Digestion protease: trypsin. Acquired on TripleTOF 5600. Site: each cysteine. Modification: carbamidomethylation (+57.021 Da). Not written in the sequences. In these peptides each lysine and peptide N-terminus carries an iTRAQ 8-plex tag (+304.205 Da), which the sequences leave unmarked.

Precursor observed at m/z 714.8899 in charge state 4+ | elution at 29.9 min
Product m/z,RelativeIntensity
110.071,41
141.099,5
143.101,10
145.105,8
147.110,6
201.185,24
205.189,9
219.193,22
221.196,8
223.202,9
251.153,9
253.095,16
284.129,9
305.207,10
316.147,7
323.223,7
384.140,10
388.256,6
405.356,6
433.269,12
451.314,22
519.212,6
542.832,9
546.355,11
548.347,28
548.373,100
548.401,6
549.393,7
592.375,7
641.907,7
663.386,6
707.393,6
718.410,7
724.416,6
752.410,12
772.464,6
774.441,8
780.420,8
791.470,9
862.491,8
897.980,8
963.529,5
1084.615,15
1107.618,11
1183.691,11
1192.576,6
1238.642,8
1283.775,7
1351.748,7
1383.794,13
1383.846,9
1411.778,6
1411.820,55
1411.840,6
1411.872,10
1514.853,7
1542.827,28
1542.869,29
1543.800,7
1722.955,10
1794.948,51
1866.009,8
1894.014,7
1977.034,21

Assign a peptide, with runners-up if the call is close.
QLVARPDVVEMHDVTAQDPK
Posterior probability: 0.99
Alternatives: nothing close

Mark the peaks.
451.31 [y1] | 548.37 [y2] | 663.39 [y3] | 791.47 [y4] | 862.49 [y5] | 963.53 [y6] | 433.27 [b1] | 546.36 [b2] | 542.83 [b7 2+] | 1183.69 [b8] | 1411.82 [b10] | 1542.87 [b11] | 1794.95 [b13] | 897.98 [b13 2+] | 1894.01 [b14] | 774.44 [y4-NH3] | 1977.03 [b15-H2O] | 1866.01 [a14] | 253.10 [int. HD] | 110.07 [immonium H]

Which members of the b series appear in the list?
b1, b2, b7, b8, b10, b11, b13 and b14.

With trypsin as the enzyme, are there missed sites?
None.